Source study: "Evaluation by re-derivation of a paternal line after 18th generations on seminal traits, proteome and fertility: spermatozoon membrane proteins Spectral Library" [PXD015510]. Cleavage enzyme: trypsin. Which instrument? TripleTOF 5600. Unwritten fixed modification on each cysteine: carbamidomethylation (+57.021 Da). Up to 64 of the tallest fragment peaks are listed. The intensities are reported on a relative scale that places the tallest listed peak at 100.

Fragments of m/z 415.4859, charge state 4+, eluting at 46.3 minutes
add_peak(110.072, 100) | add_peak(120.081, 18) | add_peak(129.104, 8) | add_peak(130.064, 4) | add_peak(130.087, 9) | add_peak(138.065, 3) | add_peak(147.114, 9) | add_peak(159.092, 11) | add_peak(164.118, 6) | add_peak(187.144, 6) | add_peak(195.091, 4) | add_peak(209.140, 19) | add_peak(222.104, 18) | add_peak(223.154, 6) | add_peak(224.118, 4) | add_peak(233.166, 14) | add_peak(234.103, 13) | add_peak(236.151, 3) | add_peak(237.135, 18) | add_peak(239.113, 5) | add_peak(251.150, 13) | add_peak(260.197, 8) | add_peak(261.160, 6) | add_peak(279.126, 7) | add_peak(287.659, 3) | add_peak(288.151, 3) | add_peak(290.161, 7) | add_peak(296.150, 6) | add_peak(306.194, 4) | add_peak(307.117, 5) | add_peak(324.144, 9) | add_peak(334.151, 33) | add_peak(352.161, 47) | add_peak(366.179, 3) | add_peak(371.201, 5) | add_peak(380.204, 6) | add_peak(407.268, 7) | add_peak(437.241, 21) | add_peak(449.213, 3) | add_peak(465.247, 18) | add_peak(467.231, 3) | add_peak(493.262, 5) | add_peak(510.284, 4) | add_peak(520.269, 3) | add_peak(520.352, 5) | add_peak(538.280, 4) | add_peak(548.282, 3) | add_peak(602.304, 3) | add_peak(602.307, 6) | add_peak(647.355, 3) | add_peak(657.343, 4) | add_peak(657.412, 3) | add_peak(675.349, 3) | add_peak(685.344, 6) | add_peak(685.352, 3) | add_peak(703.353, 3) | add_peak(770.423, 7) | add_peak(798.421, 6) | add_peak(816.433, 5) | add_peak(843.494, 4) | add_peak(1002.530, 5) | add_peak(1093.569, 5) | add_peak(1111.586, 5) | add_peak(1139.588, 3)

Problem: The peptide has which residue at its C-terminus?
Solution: It is lysine (K).

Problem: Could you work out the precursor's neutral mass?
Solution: 1657.914 Da, from (m/z − 1.00728) × 4.

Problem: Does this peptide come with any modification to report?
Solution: None to report.

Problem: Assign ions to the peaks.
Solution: y1 = 147.114, y2 = 260.197, y3 = 407.268, y4 = 520.352, y5 = 657.412, y6 = 843.494, b2 = 237.135, b3 = 352.161, b4 = 465.247, b5 = 602.304, b6 = 703.353, b7 = 816.433, b8 = 1002.530, b9 = 1139.588, y1-H2O = 129.104, y1-NH3 = 130.087, b3-H2O = 334.151, b4-H2O^2 = 224.118, b6-H2O = 685.344, b7-H2O = 798.421, a2 = 209.140, a9 = 1111.586, internal LF-CO = 233.166, internal HT = 239.113, internal IH = 251.150, internal LF = 261.160, internal WH-CO = 296.150, internal WH = 324.144, internal DIH = 366.179, internal HTLW = 538.280, Imm-H = 110.072, Imm-F = 120.081, Imm-W = 159.092

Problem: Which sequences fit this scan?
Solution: HVDIHTLWHLFLK
Confidence: high

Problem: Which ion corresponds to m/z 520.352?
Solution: m/z 520.352 corresponds to y4, i.e. the last 4 residues (LFLK), charge 1+.

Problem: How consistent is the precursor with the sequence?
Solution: Taking 415.4846 as the calculated m/z, the error equals +3.1 ppm.

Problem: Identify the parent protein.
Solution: Semen coagulum protein (SVP200, A0A7M1IL81), residues 23 to 35; number of other genes with the same peptide: 1.